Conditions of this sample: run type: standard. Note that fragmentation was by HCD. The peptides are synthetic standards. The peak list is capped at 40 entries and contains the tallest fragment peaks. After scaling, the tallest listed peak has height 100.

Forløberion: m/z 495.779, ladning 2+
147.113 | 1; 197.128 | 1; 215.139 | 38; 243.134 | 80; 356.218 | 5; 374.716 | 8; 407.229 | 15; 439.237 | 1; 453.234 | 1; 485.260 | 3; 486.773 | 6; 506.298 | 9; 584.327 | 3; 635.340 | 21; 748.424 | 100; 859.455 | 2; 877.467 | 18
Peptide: LEIEVPYK
Confidence: almost certain, 99%
Calculated monoisotopic mass: 989.5433 Da; Explained intensity: 100%; Backbone bonds with an ion: 6 of 7; Residues whose order the peaks leave open: P6-Y7
Marked peaks:
147.113 | 1 [y1]; 197.128 | 1 [internal-VP]; 215.139 | 38 [a2]; 243.134 | 80 [b2]; 356.218 | 5 [b3]; 374.716 | 8 [y6²⁺]; 407.229 | 15 [y3]; 439.237 | 1 [y7²⁺]; 453.234 | 1 [?]; 485.260 | 3 [b4]; 486.773 | 6 [p-H2O²⁺]; 506.298 | 9 [y4]; 584.327 | 3 [b5]; 635.340 | 21 [y5]; 748.424 | 100 [y6]; 859.455 | 2 [y7-H2O]; 877.467 | 18 [y7]